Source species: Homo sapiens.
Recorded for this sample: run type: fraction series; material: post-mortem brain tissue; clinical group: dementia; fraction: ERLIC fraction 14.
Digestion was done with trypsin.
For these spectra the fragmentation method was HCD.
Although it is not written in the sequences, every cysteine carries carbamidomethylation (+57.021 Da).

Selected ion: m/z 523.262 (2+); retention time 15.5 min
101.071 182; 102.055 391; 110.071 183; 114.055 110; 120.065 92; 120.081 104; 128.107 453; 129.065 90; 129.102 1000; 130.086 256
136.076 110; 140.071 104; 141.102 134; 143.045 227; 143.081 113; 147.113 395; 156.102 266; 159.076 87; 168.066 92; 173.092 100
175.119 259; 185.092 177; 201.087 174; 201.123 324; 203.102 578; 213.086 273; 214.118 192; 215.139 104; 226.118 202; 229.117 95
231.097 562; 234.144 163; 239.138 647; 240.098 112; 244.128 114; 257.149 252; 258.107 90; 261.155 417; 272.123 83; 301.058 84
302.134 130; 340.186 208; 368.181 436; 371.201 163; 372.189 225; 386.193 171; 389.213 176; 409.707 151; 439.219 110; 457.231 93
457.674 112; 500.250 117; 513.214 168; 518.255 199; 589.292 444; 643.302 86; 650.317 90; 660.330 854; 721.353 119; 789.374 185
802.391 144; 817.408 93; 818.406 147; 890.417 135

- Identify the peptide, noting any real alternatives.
  [Acetyl]-LTEAAEQNK [secure, 99%]

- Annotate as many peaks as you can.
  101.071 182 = Q immonium; 102.055 391 = E immonium; 110.071 183 = none; 114.055 110 = none; 120.065 92 = none; 120.081 104 = none; 128.107 453 = a1; 129.065 90 = none; 129.102 1000 = y1-H2O; 130.086 256 = y1-NH3
136.076 110 = none; 140.071 104 = none; 141.102 134 = none; 143.045 227 = none; 143.081 113 = AA internal; 147.113 395 = y1; 156.102 266 = b1; 159.076 87 = none; 168.066 92 = none; 173.092 100 = EA-CO internal
175.119 259 = none; 185.092 177 = none; 201.087 174 = EA internal; 201.123 324 = none; 203.102 578 = TE-CO internal; 213.086 273 = TE-H2O internal; 214.118 192 = none; 215.139 104 = none; 226.118 202 = none; 229.117 95 = none
231.097 562 = TE internal; 234.144 163 = none; 239.138 647 = b2-H2O; 240.098 112 = EQ-H2O internal; 244.128 114 = y2-NH3; 257.149 252 = b2; 258.107 90 = EQ internal; 261.155 417 = y2; 272.123 83 = EAA internal; 301.058 84 = none
302.134 130 = TEA internal; 340.186 208 = none; 368.181 436 = b3-H2O; 371.201 163 = y3-H2O; 372.189 225 = y3-NH3; 386.193 171 = b3; 389.213 176 = y3; 409.707 151 = none; 439.219 110 = b4-H2O; 457.231 93 = b4
457.674 112 = none; 500.250 117 = y4-H2O; 513.214 168 = none; 518.255 199 = y4; 589.292 444 = y5; 643.302 86 = y6-NH3; 650.317 90 = none; 660.330 854 = y6; 721.353 119 = none; 789.374 185 = y7
802.391 144 = none; 817.408 93 = none; 818.406 147 = none; 890.417 135 = y8

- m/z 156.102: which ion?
  What appears at m/z 156.102 is b1, namely the first residue (L), charge 1+.

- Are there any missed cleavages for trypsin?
  Zero missed sites.

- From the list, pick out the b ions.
  b1, b2, b3 and b4.

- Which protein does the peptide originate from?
  Neurofilament medium polypeptide (NEFM, P07197), residues 299 to 307.